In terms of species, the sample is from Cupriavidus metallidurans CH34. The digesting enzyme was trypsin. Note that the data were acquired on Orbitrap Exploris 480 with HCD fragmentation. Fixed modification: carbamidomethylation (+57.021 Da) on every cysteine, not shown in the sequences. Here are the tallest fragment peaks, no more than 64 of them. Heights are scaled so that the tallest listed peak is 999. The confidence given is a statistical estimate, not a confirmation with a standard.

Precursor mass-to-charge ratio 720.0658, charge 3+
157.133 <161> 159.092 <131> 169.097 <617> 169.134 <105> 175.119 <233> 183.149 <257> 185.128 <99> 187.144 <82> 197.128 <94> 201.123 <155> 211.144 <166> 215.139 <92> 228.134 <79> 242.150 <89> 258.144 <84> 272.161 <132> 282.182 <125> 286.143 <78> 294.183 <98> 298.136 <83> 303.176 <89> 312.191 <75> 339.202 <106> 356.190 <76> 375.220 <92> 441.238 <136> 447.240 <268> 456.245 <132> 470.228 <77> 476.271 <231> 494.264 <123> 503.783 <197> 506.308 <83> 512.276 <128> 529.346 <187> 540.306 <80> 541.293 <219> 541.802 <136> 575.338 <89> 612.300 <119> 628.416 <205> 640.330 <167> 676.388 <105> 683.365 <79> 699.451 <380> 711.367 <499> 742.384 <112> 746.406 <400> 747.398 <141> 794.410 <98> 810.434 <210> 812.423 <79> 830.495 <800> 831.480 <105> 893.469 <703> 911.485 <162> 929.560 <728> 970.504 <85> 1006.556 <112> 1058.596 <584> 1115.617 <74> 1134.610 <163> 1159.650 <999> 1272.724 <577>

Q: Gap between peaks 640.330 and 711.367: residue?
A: Between the peaks lies a gap of 71.037, matching alanine (A), for which the residue mass is 71.037.

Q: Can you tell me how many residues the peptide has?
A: Residues: 22.

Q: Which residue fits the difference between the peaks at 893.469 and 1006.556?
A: The interval measures 113.087 and matches leucine or isoleucine (L/I), residue mass 113.084.

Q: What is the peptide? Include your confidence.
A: VPAATEAAVTLGALFGNVTVEK [99%]

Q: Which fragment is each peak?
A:
- y3 +VEK, 375.220
- y4 +T, 476.271
- y5 +V, 575.338
- y7 +GN, 746.406
- y8 +F, 893.469
- y8++, 447.240
- y9 +L, 1006.556
- y9++, 503.783
- y11 +GA, 1134.610
- b2 +VP, 197.128
- b4 +AA, 339.202
- b7 +TEA, 640.330
- b8 +A, 711.367
- b9 +V, 810.434
- b10 +T, 911.485
- y2-H2O, 258.144
- a2, 169.134
- int(AAV), 242.150
- int(AVT), 272.161
- int(PAATE), 470.228
Likely interfering peptide: APLTEVMAVLLQR (2+), giving b2 169.097, y1 175.119, b3 282.182, y2 303.176, y4 529.346, y5 628.416, y6 699.451, b7 742.384, y7 830.495, y8 929.560, y9 1058.596, y10 1159.650